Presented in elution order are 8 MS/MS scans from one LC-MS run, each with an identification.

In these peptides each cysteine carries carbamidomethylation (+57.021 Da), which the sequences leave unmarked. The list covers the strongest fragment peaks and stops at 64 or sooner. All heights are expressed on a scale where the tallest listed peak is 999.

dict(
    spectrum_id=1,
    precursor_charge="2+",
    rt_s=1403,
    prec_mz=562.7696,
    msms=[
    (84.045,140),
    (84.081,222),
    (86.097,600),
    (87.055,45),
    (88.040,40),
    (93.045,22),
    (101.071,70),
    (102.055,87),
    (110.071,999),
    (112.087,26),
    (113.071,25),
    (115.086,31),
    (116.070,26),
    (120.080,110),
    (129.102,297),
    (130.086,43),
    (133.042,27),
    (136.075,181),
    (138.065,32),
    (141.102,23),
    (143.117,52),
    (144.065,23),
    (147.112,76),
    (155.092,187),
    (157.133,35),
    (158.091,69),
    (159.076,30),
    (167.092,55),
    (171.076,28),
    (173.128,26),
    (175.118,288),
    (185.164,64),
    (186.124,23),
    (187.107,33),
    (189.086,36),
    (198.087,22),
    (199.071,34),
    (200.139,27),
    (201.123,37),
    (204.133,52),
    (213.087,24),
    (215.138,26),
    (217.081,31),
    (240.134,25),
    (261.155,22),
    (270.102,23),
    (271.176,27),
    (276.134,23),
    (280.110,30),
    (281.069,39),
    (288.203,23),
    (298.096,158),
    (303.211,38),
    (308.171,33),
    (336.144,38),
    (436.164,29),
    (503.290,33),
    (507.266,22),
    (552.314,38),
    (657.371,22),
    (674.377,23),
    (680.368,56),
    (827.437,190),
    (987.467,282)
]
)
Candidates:
1. HCFQYTIR | 99%
Precursor mass error: +1.2 ppm
Matched intensity: 62%
Bond coverage: 6 of 7
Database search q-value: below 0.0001
Protein: ApaG domain-containing protein (PTTT1_LOCUS16344, A0A8J9X2U2)
Residues: 19-26
Order taken from the database: Y5-T6
Labelled peaks:
175.118 y1
288.203 y2
552.314 y4
680.368 y5
827.437 y6
987.467 y7
298.096 b2
158.091 y1-NH3
271.176 y2-NH3
270.102 a2
215.138 TI internal
276.134 FQ internal
436.164 CFQ internal
84.045 immonium Q-NH3
86.097 immonium L/I
101.071 immonium Q
110.071 immonium H
112.087 immonium R-NH3
120.080 immonium F
133.042 immonium C(cam)
136.075 immonium Y

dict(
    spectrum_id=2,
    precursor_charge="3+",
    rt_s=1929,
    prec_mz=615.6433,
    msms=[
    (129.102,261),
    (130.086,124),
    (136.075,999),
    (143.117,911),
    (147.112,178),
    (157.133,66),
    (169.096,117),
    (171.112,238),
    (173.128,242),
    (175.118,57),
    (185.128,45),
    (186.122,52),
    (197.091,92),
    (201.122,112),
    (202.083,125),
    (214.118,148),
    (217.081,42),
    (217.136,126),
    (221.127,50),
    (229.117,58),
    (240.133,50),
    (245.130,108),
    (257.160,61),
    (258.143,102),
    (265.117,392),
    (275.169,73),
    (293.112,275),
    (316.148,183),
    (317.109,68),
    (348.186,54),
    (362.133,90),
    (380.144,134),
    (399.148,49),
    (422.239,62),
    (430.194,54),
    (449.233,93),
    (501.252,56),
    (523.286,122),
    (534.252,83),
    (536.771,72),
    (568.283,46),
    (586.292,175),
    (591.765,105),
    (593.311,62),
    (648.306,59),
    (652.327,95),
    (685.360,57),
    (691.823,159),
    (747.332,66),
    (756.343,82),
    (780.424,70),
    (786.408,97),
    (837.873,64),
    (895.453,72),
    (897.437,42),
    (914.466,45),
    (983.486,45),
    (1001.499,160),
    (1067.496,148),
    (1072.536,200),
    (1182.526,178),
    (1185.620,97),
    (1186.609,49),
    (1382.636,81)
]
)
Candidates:
1. VNSDLMLASQTVHTSNK | 99%
Precursor mass error: -0.9 ppm
Matched intensity: 30%
Bond coverage: 11 of 16
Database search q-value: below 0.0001
Protein: Uncharacterized protein (PHATRDRAFT_50236, B7GDE6)
Residues: 184-200
Order taken from the database: V1-N2, S3-M6, S15-N16
Labelled peaks:
147.112 y1
348.186 y3
449.233 y4
586.292 y5
685.360 y6
786.408 y7
914.466 y8
1001.499 y9
501.252 y9²⁺
1072.536 y10
536.771 y10²⁺
1185.620 y11
593.311 y11²⁺
214.118 b2
129.102 y1-H2O
130.086 y1-NH3
568.283 y5-H2O
897.437 y8-NH3
983.486 y9-H2O
197.091 b2-NH3
399.148 b4-NH3
186.122 a2
316.148 SDL internal
317.109 NSD internal
430.194 NSDL internal
Probably co-isolated: AVYESLDGDDKETFQK, charge 3, m/z 615.62; its peaks: b2 171.112, y2 275.169, y3 422.239, y4 523.286, y5 652.327, y6 780.424, y7 895.453, y9 1067.496, y10 1182.526, y12 1382.636

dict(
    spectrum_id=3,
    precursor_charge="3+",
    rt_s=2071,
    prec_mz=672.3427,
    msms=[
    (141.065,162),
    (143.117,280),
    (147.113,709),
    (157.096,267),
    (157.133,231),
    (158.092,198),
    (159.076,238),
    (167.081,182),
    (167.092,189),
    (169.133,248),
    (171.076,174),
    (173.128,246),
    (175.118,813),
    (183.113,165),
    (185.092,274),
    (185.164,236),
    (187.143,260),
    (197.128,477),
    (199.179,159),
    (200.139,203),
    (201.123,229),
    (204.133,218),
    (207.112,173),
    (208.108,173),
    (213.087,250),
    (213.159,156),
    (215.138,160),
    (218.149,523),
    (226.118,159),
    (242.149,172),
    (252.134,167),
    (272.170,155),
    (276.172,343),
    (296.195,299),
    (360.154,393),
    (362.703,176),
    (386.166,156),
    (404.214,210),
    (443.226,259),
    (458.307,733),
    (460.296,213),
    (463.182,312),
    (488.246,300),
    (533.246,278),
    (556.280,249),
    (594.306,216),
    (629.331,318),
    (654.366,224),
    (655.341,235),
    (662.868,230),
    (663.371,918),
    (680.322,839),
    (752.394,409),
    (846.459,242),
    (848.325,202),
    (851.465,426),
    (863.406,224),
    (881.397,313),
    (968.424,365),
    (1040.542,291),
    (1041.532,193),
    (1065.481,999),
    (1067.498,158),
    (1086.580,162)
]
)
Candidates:
1. YTKYPVVVPSSNPSYDAK | 99%
Precursor mass error: +0.8 ppm
Matched intensity: 34%
Bond coverage: 10 of 17
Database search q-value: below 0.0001
Protein: Aldehyde dehydrogenase domain-containing protein (PTTT1_LOCUS24567, A0A8J9X494)
Residues: 438-455
Order taken from the database: Y1-Y4, P5-V6, S11-N12, P13-Y15
Labelled peaks:
147.113 y1
218.149 y2
167.092 y3²⁺
680.322 y6
881.397 y8
968.424 y9
1065.481 y10
533.246 y10²⁺
556.280 b4
752.394 b6
851.465 b7
200.139 y2-H2O
201.123 y2-NH3
296.195 PVV internal
386.166 PSSN internal
463.182 PSYD internal

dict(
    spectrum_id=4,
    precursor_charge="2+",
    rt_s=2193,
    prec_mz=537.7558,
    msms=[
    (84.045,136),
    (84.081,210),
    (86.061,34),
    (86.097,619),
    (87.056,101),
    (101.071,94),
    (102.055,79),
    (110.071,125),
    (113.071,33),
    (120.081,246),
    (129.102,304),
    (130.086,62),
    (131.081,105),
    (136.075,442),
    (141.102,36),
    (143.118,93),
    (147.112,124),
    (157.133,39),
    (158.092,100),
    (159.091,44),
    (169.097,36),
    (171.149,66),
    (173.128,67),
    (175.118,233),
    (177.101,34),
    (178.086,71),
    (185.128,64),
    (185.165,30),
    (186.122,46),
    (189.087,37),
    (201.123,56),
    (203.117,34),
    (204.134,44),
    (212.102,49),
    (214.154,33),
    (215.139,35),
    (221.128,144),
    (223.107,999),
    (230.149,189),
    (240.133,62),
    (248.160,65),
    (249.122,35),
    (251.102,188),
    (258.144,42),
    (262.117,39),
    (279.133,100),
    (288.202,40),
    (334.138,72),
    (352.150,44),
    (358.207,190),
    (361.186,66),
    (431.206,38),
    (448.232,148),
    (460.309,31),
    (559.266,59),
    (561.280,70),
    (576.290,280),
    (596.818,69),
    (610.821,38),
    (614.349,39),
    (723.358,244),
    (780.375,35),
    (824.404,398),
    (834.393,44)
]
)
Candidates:
1. SYTFQCLR | 99%
Precursor mass error: +0.6 ppm
Matched intensity: 59%
Bond coverage: 6 of 7
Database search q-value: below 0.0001
Protein: Cyclin-dependent kinase 2 homolog (CDKA2, B7GDW6)
Residues: 109-116
Order taken from the database: S1-Y2
Labelled peaks:
175.118 y1
288.202 y2
448.232 y3
576.290 y4
723.358 y5
824.404 y6
251.102 b2
352.150 b3
158.092 y1-NH3
431.206 y3-NH3
559.266 y4-NH3
334.138 b3-H2O
223.107 a2
221.128 TF-CO internal
249.122 TF internal
84.045 immonium Q-NH3
86.097 immonium L/I
101.071 immonium Q
120.081 immonium F
136.075 immonium Y

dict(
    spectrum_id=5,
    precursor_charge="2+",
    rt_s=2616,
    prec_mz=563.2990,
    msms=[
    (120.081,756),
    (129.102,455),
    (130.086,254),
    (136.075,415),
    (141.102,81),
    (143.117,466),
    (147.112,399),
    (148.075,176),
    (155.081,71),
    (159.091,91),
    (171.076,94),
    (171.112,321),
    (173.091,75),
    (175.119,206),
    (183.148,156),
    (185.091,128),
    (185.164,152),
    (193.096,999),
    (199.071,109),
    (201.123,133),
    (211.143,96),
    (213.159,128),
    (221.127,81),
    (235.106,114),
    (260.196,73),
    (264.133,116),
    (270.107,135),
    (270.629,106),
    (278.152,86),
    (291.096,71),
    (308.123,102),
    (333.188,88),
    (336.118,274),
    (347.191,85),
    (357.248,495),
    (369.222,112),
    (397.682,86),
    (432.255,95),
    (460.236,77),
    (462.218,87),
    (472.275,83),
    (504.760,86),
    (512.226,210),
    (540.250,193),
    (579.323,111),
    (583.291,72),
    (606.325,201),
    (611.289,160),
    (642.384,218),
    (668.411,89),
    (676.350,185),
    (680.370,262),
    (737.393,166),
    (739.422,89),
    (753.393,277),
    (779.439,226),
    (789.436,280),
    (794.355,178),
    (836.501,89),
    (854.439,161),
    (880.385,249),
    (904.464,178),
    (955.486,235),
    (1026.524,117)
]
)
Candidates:
1. VATTFSQLMK | 90%
Precursor mass error: -5.8 ppm
Matched intensity: 31%
Bond coverage: 7 of 9
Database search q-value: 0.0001
Protein: ATP synthase subunit O, mitochondrial (PTTT1_LOCUS46706, A0A8J9SHL9)
Residues: 133-142
Order taken from the database: S6-L8
Labelled peaks:
147.112 y1
278.152 y2
606.325 y5
753.393 y6
854.439 y7
955.486 y8
1026.524 y9
171.112 b2
129.102 y1-H2O
130.086 y1-NH3
504.760 y9-H2O²⁺
143.117 a2
120.081 immonium F

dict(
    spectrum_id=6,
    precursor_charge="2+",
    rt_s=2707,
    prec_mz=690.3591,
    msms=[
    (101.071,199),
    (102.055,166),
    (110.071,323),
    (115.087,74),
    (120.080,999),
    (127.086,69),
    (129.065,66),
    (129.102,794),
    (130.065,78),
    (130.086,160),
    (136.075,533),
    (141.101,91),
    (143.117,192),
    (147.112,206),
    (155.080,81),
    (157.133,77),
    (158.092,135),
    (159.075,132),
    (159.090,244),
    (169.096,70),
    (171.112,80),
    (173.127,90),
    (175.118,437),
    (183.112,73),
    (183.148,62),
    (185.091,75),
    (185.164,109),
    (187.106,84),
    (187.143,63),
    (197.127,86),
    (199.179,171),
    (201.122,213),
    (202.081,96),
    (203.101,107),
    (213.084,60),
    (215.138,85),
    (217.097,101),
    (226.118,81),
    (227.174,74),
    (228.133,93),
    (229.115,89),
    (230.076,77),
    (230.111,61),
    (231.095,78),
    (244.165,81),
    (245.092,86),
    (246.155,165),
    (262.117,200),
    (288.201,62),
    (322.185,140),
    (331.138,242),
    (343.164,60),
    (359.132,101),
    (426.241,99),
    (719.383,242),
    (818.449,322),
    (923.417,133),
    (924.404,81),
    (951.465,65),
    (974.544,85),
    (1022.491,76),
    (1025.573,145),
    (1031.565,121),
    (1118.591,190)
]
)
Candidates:
1. FNSGGVVSACLIR | 99%
Precursor mass error: +0.7 ppm
Matched intensity: 32%
Bond coverage: 7 of 12
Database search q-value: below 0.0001
Protein: Uncharacterized protein (PHATRDRAFT_50236, B7GDE6)
Residues: 222-234
Order taken from the database: F1-N2, G5-V6, S8-L11
Labelled peaks:
175.118 y1
288.201 y2
719.383 y6
818.449 y7
974.544 y9
1031.565 y10
1118.591 y11
262.117 b2
158.092 y1-NH3
245.092 b2-NH3
331.138 b3-H2O
202.081 SGG internal
120.080 immonium F

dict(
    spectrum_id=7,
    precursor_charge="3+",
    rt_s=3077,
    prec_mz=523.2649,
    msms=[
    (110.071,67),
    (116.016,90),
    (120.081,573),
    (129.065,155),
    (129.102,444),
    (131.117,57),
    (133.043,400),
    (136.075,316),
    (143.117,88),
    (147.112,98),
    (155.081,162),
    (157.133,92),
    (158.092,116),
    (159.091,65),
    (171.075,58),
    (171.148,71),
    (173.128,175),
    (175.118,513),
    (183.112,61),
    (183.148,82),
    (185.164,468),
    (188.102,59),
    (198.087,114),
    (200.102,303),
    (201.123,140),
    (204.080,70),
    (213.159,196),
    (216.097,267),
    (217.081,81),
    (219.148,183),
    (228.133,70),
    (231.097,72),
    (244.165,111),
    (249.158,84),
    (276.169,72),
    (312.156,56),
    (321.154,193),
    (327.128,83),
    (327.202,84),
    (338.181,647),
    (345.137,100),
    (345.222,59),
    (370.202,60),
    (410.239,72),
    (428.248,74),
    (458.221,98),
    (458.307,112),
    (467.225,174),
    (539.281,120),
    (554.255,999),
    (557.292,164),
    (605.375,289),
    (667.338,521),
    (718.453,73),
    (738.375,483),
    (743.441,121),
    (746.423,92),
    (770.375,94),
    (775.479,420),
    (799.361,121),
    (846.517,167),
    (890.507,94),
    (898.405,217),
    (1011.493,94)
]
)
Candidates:
1. VINTELCALSEYR | 99%
Precursor mass error: +1.1 ppm
Matched intensity: 60%
Bond coverage: 11 of 12
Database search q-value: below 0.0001
Protein: Large ribosomal subunit protein eL24-related N-terminal domain-containing protein (PHATRDRAFT_19152, B7FUP5)
Residues: 2-14
Order taken from the database: V1-I2
Labelled peaks:
175.118 y1
338.181 y2
467.225 y3
554.255 y4
667.338 y5
738.375 y6
898.405 y7
1011.493 y8
213.159 b2
327.202 b3
428.248 b4
557.292 b5
158.092 y1-NH3
321.154 y2-NH3
410.239 b4-H2O
539.281 b5-H2O
185.164 a2
173.128 LS-CO internal
183.112 LS-H2O internal
188.102 NT-CO internal
198.087 NT-H2O internal
201.123 LS internal
216.097 NT internal
217.081 SE internal
228.133 IN internal
231.097 TE internal
327.128 NTE-H2O internal
345.137 NTE internal
458.221 INTE internal
133.043 immonium C(cam)
136.075 immonium Y

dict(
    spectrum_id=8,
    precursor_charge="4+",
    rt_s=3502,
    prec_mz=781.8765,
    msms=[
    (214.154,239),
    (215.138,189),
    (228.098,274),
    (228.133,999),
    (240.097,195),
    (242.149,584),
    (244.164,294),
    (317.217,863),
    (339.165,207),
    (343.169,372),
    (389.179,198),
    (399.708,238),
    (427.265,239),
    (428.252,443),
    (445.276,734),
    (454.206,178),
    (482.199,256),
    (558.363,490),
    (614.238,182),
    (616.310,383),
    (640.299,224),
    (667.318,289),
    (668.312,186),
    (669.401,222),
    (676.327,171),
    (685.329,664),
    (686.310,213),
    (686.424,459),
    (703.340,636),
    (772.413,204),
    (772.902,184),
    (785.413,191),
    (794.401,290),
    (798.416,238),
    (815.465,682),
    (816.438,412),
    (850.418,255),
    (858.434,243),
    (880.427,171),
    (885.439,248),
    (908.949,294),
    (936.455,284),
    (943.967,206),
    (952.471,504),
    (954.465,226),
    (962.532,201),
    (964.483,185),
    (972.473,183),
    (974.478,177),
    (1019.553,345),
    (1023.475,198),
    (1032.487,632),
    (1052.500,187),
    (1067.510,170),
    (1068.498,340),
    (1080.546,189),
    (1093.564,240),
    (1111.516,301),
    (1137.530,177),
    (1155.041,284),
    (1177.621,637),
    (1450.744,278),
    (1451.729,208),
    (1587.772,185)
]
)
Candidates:
1. VQGPSFSISSACSTGAHCIGTGFEQIQLGK | 99%
Precursor mass error: +0.5 ppm
Matched intensity: 67%
Bond coverage: 19 of 29
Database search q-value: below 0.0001
Protein: Nodulation protein E (PTTT1_LOCUS35120, A0A8J9SRF5)
Residues: 165-194
Order taken from the database: V1-Q2, G3-F6, S10-A11, G15-A16, C18-I19, G20-T21, L28-K30
Labelled peaks:
317.217 y3
445.276 y4
558.363 y5
686.424 y6
815.465 y7
962.532 y8
1019.553 y9
1177.621 y11
1450.744 y13
1587.772 y14
794.401 y14²⁺
858.434 y16²⁺
908.949 y17²⁺
952.471 y18²⁺
1032.487 y19²⁺
1111.516 y21²⁺
1155.041 y22²⁺
228.133 b2
616.310 b6
703.340 b7
816.438 b8
427.265 y4-H2O
428.252 y4-NH3
669.401 y6-NH3
943.967 y18-NH3²⁺
1023.475 y19-H2O²⁺
685.329 b7-H2O
686.310 b7-NH3
798.416 b8-H2O
885.439 b9-H2O
972.473 b10-H2O
214.154 QI-CO internal
242.149 QI internal
389.179 GPSF internal

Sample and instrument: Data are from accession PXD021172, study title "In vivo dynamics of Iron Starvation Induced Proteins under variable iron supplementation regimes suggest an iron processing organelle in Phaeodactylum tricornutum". Material from Phaeodactylum tricornutum was analysed. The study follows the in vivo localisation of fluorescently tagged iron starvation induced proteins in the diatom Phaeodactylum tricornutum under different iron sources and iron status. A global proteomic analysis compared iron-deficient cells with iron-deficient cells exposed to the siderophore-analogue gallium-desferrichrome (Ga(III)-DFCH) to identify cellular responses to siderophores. Recorded for this sample: material: cells. Proteins were digested with trypsin. Measured on Q Exactive Plus.